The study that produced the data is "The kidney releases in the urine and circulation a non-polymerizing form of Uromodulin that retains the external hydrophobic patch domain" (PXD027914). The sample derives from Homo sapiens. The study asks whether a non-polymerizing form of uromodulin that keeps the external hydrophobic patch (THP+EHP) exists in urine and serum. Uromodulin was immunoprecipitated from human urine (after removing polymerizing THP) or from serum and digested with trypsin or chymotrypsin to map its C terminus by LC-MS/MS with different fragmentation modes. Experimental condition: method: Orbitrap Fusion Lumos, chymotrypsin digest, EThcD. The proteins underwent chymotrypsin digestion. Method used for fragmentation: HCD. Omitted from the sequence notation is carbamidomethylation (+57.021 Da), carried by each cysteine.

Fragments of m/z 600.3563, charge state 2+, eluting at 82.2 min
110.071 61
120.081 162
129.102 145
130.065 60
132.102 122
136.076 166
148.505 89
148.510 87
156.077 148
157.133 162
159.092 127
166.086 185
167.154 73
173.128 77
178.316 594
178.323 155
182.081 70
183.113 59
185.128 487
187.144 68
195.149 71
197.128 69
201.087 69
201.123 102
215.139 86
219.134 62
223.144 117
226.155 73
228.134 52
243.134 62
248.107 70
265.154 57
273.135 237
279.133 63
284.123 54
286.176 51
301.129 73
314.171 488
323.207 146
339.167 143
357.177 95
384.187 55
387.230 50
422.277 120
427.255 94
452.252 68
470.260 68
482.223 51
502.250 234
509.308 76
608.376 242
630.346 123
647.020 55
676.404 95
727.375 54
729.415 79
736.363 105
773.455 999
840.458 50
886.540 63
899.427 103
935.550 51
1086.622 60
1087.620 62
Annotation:
imm(F)	120.081
a2	157.133
y1	166.086
b2	185.128
y2	265.154
a3	286.176
b3	314.171
internal PPK	323.207
y7^2+	387.230
internal PPKV	422.277
b4	427.255
internal PPKVS	509.308
internal PPKVSV	608.376
y6	676.404
y7	773.455
y8	886.540
b9	935.550
y10	1086.622
y10 13C	1087.620
Best candidate: IAELPPKVSVF
Confidence: 99%
Calculated mass: 1198.6962 Da; Precursor mass error: +1.6 ppm; Bond coverage: 7 of 10; Measured neutral mass: 1198.698 Da; Order not shown by the fragments: P6-S9